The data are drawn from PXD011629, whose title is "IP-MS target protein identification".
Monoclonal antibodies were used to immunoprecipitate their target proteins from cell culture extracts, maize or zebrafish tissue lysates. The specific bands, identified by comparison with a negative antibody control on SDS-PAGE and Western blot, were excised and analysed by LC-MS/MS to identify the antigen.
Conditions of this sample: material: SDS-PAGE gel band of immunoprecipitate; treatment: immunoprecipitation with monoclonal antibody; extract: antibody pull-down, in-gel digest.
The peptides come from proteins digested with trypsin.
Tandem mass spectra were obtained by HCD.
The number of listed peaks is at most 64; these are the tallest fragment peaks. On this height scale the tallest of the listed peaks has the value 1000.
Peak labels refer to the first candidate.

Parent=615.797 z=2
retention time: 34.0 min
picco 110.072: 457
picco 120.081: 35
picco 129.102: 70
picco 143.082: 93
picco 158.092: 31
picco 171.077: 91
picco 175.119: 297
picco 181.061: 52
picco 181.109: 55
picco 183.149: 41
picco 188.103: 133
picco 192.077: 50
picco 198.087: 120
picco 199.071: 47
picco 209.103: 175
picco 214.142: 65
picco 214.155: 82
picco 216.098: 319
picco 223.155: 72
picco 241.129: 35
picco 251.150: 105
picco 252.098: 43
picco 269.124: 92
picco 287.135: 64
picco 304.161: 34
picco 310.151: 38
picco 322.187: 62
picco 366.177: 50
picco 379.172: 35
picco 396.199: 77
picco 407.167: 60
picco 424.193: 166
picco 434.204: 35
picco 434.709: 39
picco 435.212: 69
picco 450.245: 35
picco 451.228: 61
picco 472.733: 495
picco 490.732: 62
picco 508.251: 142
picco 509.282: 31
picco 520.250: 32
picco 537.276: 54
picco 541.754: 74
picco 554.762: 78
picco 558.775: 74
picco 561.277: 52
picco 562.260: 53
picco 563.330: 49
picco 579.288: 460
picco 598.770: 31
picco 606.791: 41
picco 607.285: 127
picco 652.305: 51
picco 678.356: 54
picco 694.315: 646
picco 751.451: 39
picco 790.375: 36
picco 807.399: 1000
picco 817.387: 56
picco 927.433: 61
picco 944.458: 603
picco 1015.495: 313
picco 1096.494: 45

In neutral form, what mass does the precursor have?
Result 1229.579 Da; calc: (m/z − 1.00728) × 2.

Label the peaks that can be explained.
y1 +R: 175.119
y2 +E: 304.161
y3 +F: 451.228
y4 +Q: 579.288
y5 +D: 694.315
y6 +L: 807.399
y7 +H: 944.458
y7++: 472.733
y8 +A: 1015.495
y8++: 508.251
y9++ +T: 558.775
b2 +NT: 216.098
b3 +A: 287.135
b4 +H: 424.193
b5 +L: 537.276
b6 +D: 652.305
b8 +QF: 927.433
y1-NH3: 158.092
y3-NH3: 434.204
y4-H2O: 561.277
y4-NH3: 562.260
y6-NH3: 790.375
b2-H2O: 198.087
b2-NH3: 199.071
b3-H2O: 269.124
b4-NH3: 407.167
b5-NH3: 520.250
a2: 188.103
a4: 396.199
a5: 509.282
p-H2O++: 606.791
p-NH3++: 607.285
internal AH-CO: 181.109
internal AH: 209.103
internal HL-CO: 223.155
internal HL: 251.150
internal TAH: 310.151
internal AHL: 322.187
internal HLD: 366.177
H immonium: 110.072
F immonium: 120.081

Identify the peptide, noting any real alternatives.
1. NTAHLDQFER, confident